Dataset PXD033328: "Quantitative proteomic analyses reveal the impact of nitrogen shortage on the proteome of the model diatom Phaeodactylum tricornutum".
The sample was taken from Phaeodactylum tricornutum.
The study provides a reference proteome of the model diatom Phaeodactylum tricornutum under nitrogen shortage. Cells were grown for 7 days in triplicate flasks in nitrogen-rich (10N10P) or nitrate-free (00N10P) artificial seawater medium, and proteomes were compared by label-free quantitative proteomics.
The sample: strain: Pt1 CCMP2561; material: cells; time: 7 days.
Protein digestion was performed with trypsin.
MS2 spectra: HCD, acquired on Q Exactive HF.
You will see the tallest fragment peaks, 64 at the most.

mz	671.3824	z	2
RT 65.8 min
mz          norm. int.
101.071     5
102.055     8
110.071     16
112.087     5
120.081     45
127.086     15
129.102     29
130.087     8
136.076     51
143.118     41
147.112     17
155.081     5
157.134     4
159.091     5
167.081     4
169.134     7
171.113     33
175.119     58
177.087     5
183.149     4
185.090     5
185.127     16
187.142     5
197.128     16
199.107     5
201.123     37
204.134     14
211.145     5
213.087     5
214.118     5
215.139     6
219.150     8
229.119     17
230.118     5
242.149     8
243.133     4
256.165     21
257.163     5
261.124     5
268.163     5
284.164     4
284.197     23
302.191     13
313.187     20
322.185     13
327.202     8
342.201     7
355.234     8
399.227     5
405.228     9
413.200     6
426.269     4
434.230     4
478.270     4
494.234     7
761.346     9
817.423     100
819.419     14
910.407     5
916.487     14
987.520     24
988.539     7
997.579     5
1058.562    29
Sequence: AVIAAVPSVEMVR, 0.99
Mods: none
Molecular formula: C59H104N16O17S
Error: +1.2 ppm
Bonds covered: 7 of 12
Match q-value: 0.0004
Protein match: glutamate-1-semialdehyde 2,1-aminomutase (PTTT1_LOCUS9835, A0A8J9S1V9)
Residues: 85-97
Organism: Phaeodactylum tricornutum
Order taken from the database: A1-V2, P7-E10, M11-V12
Fragment matches:
102.06  imm. E
112.09  imm. R-17
143.12  a2
171.11  b2
175.12  y1
242.15  internal AAV
256.17  internal IAA
257.16  y2-17
268.16  internal AVP
284.20  b3
355.23  b4
405.23  y3
413.20  internal PSVE
426.27  b5
817.42  y7
916.49  y8
987.52  y9
1058.56  y10